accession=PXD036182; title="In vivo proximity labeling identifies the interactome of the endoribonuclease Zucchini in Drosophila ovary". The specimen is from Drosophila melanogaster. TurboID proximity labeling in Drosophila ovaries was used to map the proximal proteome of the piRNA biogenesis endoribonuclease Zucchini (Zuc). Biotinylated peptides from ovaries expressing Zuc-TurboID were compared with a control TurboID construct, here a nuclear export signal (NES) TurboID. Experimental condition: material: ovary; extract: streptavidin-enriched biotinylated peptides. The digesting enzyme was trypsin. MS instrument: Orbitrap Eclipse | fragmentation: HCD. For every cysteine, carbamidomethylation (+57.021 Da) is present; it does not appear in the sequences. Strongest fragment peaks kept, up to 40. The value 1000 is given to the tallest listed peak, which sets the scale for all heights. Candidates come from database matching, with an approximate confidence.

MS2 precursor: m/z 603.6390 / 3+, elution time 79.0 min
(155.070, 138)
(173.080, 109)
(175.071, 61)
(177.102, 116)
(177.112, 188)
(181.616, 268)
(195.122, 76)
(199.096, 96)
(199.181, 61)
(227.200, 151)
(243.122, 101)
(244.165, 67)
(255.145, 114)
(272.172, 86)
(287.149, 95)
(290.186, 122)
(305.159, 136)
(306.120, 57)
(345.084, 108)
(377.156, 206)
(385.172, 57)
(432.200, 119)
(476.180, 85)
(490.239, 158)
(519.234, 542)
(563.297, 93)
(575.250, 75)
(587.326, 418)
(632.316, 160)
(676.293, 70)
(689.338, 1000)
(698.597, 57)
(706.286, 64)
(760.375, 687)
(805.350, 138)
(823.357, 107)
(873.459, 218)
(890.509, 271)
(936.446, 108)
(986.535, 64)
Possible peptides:
  DSCLVTFLLAGISCPR [high, 99%]
Modified residues: only the fixed ones; Monoisotopic mass: 1807.8961 Da; Intensity explained: 55%; Backbone bonds with an ion: 11 of 15; Taxon: Drosophila melanogaster; Precursor neutral mass: 1807.895 Da; Order not fixed by the main ion series: D1-L4, P15-R16
Identified fragments: 175.071 = a2 | 255.145 = y2-NH3 | 272.172 = y2 | 345.084 = b3-H2O | 432.200 = y3 | 476.180 = b4 | 519.234 = y4 | 575.250 = b5 | 632.316 = y5 | 676.293 = b6 | 689.338 = y6 | 760.375 = y7 | 805.350 = b7-H2O | 823.357 = b7 | 873.459 = y8 | 936.446 = b8 | 986.535 = y9